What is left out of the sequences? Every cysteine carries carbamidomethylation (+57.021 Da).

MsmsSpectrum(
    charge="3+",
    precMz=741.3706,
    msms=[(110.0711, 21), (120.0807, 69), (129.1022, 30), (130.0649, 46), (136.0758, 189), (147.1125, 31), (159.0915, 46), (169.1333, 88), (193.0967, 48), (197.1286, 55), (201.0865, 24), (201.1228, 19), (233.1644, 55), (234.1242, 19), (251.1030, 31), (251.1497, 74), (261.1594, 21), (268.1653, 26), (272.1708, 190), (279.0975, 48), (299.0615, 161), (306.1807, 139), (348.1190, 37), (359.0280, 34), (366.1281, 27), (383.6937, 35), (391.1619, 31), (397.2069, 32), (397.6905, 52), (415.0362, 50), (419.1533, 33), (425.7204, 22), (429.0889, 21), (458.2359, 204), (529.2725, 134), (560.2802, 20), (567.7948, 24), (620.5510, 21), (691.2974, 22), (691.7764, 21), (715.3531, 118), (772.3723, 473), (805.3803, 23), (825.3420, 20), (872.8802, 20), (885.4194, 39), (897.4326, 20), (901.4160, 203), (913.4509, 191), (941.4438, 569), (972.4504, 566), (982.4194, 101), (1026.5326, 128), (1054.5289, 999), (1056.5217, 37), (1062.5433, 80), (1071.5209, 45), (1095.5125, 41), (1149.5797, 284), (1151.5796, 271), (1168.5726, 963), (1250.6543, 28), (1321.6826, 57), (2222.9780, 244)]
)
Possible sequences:
- LHFVHCFLPVAEGWAGEPR	99%
PTMs: only the fixed ones | Elemental formula: C104H148N28O25S | Theoretical neutral mass: 2221.0891 Da | Error: +0.4 ppm | Cleavages seen: 12 of 18 | Source protein: Unconventional myosin-XVIIIa (MYO18A, Q92614) | Position in protein: 1041-1059
Identified fragments: imm. H at 110.0711; imm. F at 120.0807; imm. W at 159.0915; PV-CO internal at 169.1333; PV internal at 197.1286; AE internal at 201.0865; FL-CO internal at 233.1644; b2 at 251.1497; FL internal at 261.1594; PVA internal at 268.1653; y2 at 272.1708; PVAE internal at 397.2069; b6^2+ at 397.6905; y4 at 458.2359; y5 at 529.2725; y6 at 715.3531; y7 at 772.3723; y8 at 901.4160; a7 at 913.4509; b7 at 941.4438; y9 at 972.4504; a8 at 1026.5326; b8 at 1054.5289; y10 at 1071.5209; b9 at 1151.5796; y11 at 1168.5726; b10 at 1250.6543; b11 at 1321.6826

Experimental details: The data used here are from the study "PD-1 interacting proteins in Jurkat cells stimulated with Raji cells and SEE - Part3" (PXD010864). The sample originates from Homo sapiens. The protease here was trypsin. Acquired on Orbitrap Fusion Lumos. Note that fragments of known charge are reported as if singly charged.